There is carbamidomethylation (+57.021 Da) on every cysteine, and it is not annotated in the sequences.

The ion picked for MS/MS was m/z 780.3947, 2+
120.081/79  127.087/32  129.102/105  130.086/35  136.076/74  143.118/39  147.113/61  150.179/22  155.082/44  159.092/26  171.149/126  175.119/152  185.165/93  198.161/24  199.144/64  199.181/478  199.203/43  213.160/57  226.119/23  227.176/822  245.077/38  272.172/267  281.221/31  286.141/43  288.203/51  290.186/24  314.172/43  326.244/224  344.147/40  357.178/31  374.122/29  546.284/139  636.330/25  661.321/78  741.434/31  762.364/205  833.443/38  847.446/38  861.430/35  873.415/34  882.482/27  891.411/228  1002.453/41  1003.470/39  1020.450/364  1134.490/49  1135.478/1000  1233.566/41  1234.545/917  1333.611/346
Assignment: LLVVDQ[Deamidated]ETDEELR, 0.99
Mods: deamidation on Q6; Molecular formula: C66H110N16O27; Error: +1.4 ppm; Bonds covered: 10 of 12; Protein: Na(+)/H(+) exchange regulatory cofactor NHE-RF2 (NHERF2, Q15599); Taxon: Homo sapiens; Order not shown by the fragments: none
Identified fragments: y9 at 1135.48, y10 at 1234.55, b2 at 227.18, a2 at 199.18, y8 at 1020.45, y11 at 1333.61, y7 at 891.41, b3 at 326.24, y6 at 762.36, y1 at 175.12, y4 at 546.28, internal VV-CO at 171.15, internal LV-CO at 185.17, y5 at 661.32, internal VV at 199.14, internal LV at 213.16, y2 at 288.20, internal VVD at 314.17, internal VDQ[Deamidated] at 344.15, internal DQ[Deamidated] at 245.08, internal DQ[Deamidated]E at 374.12

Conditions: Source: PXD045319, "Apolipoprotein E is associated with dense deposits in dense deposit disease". Organism: Homo sapiens. Sample conditions: material: laser-microdissected glomeruli (FFPE kidney biopsy). Proteolytic enzyme: trypsin.